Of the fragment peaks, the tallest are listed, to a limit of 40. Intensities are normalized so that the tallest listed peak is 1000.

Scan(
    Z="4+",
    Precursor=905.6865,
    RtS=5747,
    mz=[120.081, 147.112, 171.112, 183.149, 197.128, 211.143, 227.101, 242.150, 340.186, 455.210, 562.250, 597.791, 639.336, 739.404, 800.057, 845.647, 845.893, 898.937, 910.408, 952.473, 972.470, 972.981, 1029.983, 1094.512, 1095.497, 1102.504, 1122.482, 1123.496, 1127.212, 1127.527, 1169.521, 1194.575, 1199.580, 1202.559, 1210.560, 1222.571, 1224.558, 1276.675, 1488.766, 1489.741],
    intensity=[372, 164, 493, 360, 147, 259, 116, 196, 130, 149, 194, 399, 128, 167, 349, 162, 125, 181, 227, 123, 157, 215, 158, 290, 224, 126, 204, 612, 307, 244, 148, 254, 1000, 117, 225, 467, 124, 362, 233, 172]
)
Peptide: LGAPEDSIFNGVPLEDFGGGHPDPNLTYAEELVK with a sodium ion in place of a proton (+21.982 Da); the site is not settled (weak, 40%)
Precursor neutral mass: 3618.717 Da
Fragment assignments: y(22)++ at 1199.580; b(11)+ at 1123.496; b(2)+ at 171.112; b(12)+ at 1222.571; imm F at 120.081; y(11)+ at 1276.675; int. PL-CO at 183.149; y(22)+++ at 800.057; y(20)++ at 1094.512; int. PL at 211.143; a(12)+ at 1194.575; y(13)+ at 1488.766; b(3)+ at 242.150; y(17)++ at 898.937; y(1)+ at 147.112; y(19)++ at 1029.983; y(18)++ at 972.470; int. PLED at 455.210; int. VP at 197.128; int. PLE at 340.186

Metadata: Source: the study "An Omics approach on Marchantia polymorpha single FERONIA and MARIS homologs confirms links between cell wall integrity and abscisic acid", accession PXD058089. Taxonomy: Marchantia polymorpha. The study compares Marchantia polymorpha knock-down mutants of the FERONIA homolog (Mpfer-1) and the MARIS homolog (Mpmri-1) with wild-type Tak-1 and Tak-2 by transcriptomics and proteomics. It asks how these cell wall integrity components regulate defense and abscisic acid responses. Sample details: run type: fraction series; material: thallus with rhizoids; pooled conditions: Tak-1, Tak-2, Mpfer-1, Mpmri-1; extract: strong cation exchange fractionation; fraction: SCX fraction 7. Digestion enzyme: trypsin. Instrument: Q Exactive Plus, HCD.